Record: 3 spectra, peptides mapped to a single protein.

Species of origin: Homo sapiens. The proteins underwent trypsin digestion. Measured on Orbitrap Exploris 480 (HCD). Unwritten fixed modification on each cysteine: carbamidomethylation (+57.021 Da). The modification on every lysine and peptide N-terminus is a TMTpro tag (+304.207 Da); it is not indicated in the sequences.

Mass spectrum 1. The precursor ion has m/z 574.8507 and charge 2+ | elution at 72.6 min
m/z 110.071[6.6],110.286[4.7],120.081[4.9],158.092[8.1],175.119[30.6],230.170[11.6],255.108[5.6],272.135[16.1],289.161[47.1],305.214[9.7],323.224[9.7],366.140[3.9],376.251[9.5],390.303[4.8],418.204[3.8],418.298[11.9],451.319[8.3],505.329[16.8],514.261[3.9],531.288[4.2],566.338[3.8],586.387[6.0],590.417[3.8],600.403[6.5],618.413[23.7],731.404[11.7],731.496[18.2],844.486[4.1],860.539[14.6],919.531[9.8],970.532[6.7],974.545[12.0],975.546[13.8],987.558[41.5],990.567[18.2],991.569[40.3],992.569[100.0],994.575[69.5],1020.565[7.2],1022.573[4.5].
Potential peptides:
1. LSILENR [very strong]
Peaks accounted for:
158.092 → y1-NH3
175.119 → y1
272.135 → y2-NH3
289.161 → y2
305.214 → cleaved tag
390.303 → a1
418.204 → y3
418.298 → b1
505.329 → b2
514.261 → y4-NH3
531.288 → y4
566.338 → precursor-NH3^2
590.417 → a3
600.403 → b3-H2O
618.413 → b3
731.404 → y6
731.496 → b4
860.539 → b5

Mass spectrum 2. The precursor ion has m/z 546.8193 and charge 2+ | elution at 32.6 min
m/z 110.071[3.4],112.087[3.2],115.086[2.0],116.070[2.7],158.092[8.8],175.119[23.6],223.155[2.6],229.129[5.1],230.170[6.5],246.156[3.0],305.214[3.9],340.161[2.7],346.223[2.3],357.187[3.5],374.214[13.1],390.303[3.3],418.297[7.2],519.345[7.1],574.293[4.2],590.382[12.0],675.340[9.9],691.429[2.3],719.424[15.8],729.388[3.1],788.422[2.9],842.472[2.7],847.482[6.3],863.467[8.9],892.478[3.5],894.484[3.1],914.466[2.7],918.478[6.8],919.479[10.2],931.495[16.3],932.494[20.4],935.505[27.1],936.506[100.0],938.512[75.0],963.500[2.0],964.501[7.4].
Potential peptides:
1. LTAEQAR [very strong]
Peaks accounted for:
112.087 → imm R-NH3
158.092 → y1-NH3
175.119 → y1
229.129 → y2-NH3
246.156 → y2
305.214 → cleaved tag
357.187 → y3-NH3
374.214 → y3
390.303 → a1
418.297 → b1
519.345 → b2
574.293 → y5
590.382 → b3
675.340 → y6
691.429 → a4
719.424 → b4
847.482 → b5

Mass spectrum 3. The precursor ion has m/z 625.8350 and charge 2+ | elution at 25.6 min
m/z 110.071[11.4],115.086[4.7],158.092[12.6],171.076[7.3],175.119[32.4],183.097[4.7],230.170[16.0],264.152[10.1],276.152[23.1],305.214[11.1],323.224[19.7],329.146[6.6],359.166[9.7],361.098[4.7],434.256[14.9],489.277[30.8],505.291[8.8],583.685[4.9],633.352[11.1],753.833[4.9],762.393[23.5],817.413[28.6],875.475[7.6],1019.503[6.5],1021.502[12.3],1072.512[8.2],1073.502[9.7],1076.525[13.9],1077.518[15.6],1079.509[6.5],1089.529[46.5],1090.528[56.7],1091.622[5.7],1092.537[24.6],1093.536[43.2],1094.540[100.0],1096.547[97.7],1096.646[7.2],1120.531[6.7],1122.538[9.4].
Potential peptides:
1. EAQELNSR [very strong]
Peaks accounted for:
158.092 → y1-NH3
175.119 → y1
305.214 → cleaved tag
329.146 → int AQE
359.166 → y3-NH3
434.256 → b1
489.277 → y4
505.291 → b2
633.352 → b3
762.393 → b4
817.413 → y7
875.475 → b5

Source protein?
Laminin subunit alpha-5 (LAMA5, O15230).